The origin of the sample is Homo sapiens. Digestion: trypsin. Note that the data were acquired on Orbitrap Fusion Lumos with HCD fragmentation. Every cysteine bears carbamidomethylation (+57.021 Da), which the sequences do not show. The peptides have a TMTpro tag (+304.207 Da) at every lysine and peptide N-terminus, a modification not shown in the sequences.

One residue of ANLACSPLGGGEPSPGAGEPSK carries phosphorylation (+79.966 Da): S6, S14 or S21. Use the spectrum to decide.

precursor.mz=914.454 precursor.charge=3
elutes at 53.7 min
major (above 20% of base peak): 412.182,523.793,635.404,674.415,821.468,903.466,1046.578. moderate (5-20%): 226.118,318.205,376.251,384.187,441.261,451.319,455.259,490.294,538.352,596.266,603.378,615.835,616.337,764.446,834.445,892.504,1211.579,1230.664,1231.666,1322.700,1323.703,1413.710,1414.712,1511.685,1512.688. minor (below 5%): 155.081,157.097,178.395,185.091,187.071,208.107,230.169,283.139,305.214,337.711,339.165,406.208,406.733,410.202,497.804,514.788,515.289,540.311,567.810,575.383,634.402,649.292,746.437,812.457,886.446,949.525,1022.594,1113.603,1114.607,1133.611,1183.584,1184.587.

The modification is assigned to S6: ANLACS(+79.97)PLGGGEPSPGAGEPSK. The ions y(10)²⁺ at 615.835, y(10) at 1230.664 and b(12) at 1511.685 fit S6 and not S14. Checked against y(8)²⁺ at 523.793, y(3) at 635.404 and y(8) at 1046.578: S6 fits, no fit for S21.

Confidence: very strong, 99%
Labelled peaks: 451.32 (y(1) +K), 538.35 (y(2) +S), 635.40 (y(3) +P), 318.21 (y(3)²⁺), 764.45 (y(4) +E), 821.47 (y(5) +G), 892.50 (y(6) +A), 949.53 (y(7) +G), 1046.58 (y(8) +P), 523.79 (y(8)²⁺), 1133.61 (y(9) +S), 1230.66 (y(10) +P), 615.84 (y(10)²⁺), 376.25 (b(1) +A), 490.29 (b(2) +N), 603.38 (b(3) +L), 674.42 (b(4) +A), 834.45 (b(5) +C), 1211.58 (b(8) +S(+79.97)PL), 1511.69 (b(12)), 746.44 (y(4)-H2O), 514.79 (y(8)-H2O²⁺), 903.47 (b(6)-H3PO4), 1113.60 (b(8)-H3PO4), 1413.71 (b(12)-H3PO4), 575.38 (a(3)), 1183.58 (a(8)), 155.08 (int PG), 157.10 (int PS-CO), 185.09 (int PS), 187.07 (int GE), 226.12 (int PGA), 283.14 (int PGAG), 339.17 (int PSPG), 410.20 (int PSPGA), 412.18 (int PGAGE), 305.21 (whole tag), 515.29 (y(8)-H2O²⁺ 13C), 616.34 (y(10)²⁺ 13C), 1114.61 (b(8)-H3PO4 13C), 1184.59 (a(8) 13C), 1231.67 (y(10) 13C), 1414.71 (b(12)-H3PO4 13C), 1512.69 (b(12) 13C)